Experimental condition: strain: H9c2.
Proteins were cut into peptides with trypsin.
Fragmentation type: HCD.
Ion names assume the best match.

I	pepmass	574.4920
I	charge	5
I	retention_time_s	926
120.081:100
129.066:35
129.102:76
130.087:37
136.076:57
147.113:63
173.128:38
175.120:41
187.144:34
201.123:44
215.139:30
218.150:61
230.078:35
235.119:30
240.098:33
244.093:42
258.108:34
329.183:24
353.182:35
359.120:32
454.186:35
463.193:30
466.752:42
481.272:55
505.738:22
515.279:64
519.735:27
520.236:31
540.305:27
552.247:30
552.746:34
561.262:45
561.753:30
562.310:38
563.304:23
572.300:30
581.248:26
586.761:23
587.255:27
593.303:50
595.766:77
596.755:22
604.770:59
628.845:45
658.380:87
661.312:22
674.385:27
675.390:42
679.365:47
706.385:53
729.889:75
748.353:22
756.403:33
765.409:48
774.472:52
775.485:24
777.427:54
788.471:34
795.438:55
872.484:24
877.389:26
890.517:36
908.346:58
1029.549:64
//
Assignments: 147.113 y1 +K, 218.150 y2 +A, 658.380 y6, 795.438 y7 +H, 466.752 y8²⁺ +H, 1029.549 y9 +P, 515.279 y9²⁺, 572.300 y10²⁺ +N, 628.845 y11²⁺ +L, 679.365 y12²⁺ +T, 729.889 y13²⁺ +T, 765.409 y14²⁺ +A, 463.193 b8²⁺, 519.735 b9²⁺ +L, 129.102 y1-H2O, 130.087 y1-NH3, 201.123 y2-NH3, 329.183 y3-H2O, 777.427 y7-H2O, 756.403 y14-H2O²⁺, 240.098 b2-NH3, 581.248 b5-NH3, 908.346 b8-NH3, 454.186 b8-H2O²⁺, 561.753 b10-NH3²⁺, 604.770 b11-H2O²⁺, 661.312 b12-H2O²⁺, 187.144 internal-LT-CO, 215.139 internal-LT, 235.119 internal-PH, 120.081 Imm-F, 520.236 b9²⁺ 13C
Call: QQGHFPDDLTSLATTLNPHHPTLEAK
Posterior probability: 0.99
Modified residues: none | Calculated monoisotopic mass: 2867.4202 Da | Explained intensity: 56% | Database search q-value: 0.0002